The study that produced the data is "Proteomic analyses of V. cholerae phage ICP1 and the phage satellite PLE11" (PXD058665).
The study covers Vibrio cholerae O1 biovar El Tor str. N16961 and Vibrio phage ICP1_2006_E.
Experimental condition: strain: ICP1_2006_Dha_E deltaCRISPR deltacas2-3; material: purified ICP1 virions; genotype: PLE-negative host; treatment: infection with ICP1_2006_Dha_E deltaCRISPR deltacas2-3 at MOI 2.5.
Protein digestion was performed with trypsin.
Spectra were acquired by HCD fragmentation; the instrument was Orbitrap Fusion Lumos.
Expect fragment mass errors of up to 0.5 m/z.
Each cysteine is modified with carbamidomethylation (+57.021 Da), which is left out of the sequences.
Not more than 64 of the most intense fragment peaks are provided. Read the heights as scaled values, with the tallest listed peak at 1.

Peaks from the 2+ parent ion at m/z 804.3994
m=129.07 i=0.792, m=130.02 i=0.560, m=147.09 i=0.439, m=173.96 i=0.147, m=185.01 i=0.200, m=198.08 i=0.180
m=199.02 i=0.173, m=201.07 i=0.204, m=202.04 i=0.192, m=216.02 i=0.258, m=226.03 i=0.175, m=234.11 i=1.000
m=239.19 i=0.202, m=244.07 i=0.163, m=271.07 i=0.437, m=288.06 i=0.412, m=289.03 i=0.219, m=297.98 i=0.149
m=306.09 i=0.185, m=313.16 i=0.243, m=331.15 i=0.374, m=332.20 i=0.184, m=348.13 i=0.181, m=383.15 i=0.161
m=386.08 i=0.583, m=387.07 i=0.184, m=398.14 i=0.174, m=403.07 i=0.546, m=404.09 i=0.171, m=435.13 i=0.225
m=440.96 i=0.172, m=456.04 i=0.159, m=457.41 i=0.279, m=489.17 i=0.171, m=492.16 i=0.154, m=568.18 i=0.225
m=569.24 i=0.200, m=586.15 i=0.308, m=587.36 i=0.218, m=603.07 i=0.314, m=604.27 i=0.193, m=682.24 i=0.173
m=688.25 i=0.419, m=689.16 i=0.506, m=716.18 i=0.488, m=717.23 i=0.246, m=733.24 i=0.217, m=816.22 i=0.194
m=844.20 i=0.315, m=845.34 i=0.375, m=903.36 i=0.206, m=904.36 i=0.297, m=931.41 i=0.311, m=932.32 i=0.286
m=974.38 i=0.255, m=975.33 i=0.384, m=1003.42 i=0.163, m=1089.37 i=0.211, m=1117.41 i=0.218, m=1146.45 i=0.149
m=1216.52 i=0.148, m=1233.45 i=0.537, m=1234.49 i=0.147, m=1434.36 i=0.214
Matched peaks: 147.09 y1 | 234.11 y2 | 348.13 y3 | 435.13 y4 | 492.16 y5 | 288.06 b2 | 403.07 b3 | 603.07 b5 | 716.18 b6 | 844.20 b7 | 931.41 b8 | 129.07 y1-H2O | 216.02 y2-H2O | 271.07 b2-NH3 | 386.08 b3-NH3 | 586.15 b5-NH3 | 903.36 a8 | 974.38 a9 | 688.25 a6 or b13^2+ | 387.07 b3-NH3 isotope | 404.09 b3 isotope | 717.23 b6 isotope
Top candidate: MRDLSLQSANGSNSK
P(correct): 99%
Modified residues: none
Calculated monoisotopic mass: 1606.7733 Da
Mass error: +6.8 ppm
Intensity explained: 46%
Bond coverage: 11 of 14
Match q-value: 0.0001
Measured neutral mass: 1606.784 Da